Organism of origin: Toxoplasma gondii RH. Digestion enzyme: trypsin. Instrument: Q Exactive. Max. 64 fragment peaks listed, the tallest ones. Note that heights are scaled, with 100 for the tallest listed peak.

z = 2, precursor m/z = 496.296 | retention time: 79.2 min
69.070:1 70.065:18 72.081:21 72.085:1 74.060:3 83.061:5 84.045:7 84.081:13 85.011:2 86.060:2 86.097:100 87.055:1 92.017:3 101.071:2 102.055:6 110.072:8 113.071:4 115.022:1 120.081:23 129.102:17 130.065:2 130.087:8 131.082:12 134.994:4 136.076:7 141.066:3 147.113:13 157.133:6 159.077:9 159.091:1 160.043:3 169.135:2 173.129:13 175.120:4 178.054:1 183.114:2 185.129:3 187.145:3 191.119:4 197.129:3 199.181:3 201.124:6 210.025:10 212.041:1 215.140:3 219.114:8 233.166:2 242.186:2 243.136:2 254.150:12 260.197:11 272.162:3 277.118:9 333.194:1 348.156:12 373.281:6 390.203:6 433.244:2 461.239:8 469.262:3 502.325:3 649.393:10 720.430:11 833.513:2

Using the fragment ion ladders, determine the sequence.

The uncharged mass of the precursor at m/z 496.296 (2+) is 990.577 Da.

The y-ion series, read from the C-terminus, with a start of 19.018 (water plus a proton):
y1 147.113: +128.095 = K
y2 260.197: +113.084 = L/I
y3 373.281: +113.084 = L/I
y4 502.325: +129.044 = E
y5 649.393: +147.068 = F
y6 720.430: +71.037 = A
y7 833.513: +113.083 = L/I
Step from the final y ion to the whole peptide (MH+): 158.07 = maybe A + S, or G + T; order not shown

b ladder, read from the N-terminal end, beginning with a proton (1.007):
b2 159.077: +158.070 = maybe A + S, or G + T; order not shown
b3 272.162: +113.085 = L/I

Together the steps give (158.070 Da)LAFELLK, with each open stretch written as its mass. I and L are not distinguished.

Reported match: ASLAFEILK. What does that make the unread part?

Gap 158.070 -> AS (158.069)
Peptide mass: 990.575 Da (calculated).

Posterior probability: 99%
Fragment assignments:
ion	m/z
immonium E-H2O	84.045
immonium K-NH3	84.081
immonium L/I	86.097
immonium E	102.055
immonium F	120.081
y(1)-H2O	129.102
y(1)-NH3	130.087
a(2)	131.082
b(2)-H2O	141.066
y(1)	147.113
internal LA-CO	157.133
b(2)	159.077
internal SL-CO	173.129
internal SL-H2O	183.114
internal LA	185.129
internal AF-CO	191.119
internal SL	201.124
internal EI-CO	215.140
internal AF	219.114
y(2)-H2O	242.186
internal EI	243.136
b(3)-H2O	254.150
y(2)	260.197
b(3)	272.162
internal FE	277.118
internal AFE	348.156
y(3)	373.281
internal FEI	390.203
internal LAFE	461.239
y(4)	502.325
y(5)	649.393
y(6)	720.430
y(7)	833.513